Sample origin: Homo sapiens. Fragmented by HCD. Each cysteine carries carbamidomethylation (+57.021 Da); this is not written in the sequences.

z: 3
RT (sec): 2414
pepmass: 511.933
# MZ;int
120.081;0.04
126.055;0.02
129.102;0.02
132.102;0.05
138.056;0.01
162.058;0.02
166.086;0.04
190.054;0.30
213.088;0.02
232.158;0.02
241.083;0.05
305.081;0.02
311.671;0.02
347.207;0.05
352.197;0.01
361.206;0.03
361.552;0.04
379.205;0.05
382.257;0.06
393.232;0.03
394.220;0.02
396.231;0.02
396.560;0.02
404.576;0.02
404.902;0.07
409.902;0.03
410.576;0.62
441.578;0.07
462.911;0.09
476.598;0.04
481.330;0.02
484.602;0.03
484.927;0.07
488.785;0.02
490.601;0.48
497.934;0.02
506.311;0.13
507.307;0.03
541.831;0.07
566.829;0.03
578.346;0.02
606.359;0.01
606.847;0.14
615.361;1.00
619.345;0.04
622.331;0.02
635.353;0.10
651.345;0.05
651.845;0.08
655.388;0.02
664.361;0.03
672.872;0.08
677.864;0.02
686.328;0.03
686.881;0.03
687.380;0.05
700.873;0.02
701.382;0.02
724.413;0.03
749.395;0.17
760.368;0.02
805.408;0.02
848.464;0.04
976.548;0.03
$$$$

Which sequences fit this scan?
[Acetyl]-M[Oxidation]DPRKVNELRAF (0.99)

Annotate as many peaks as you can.
* 120.081 = F immonium
* 162.058 = a1+
* 166.086 = y1+
* 190.054 = b1+
* 213.088 = internal DP
* 241.083 = b2-CH4SO+
* 305.081 = b2+
* 382.257 = internal PRK
* 410.576 = y10+++
* 488.785 = y8++
* 490.601 = p-CH4SO+++
* 506.311 = y4+
* 566.829 = y9++
* 606.359 = y10-H2O++
* 606.847 = y10-NH3++
* 615.361 = y10++
* 622.331 = b5-CH4SO+
* 635.353 = y5+
* 664.361 = y11-NH3++
* 672.872 = y11++
* 686.328 = b5+
* 724.413 = internal PRKVNE
* 749.395 = y6+
* 848.464 = y7+
* 976.548 = y8+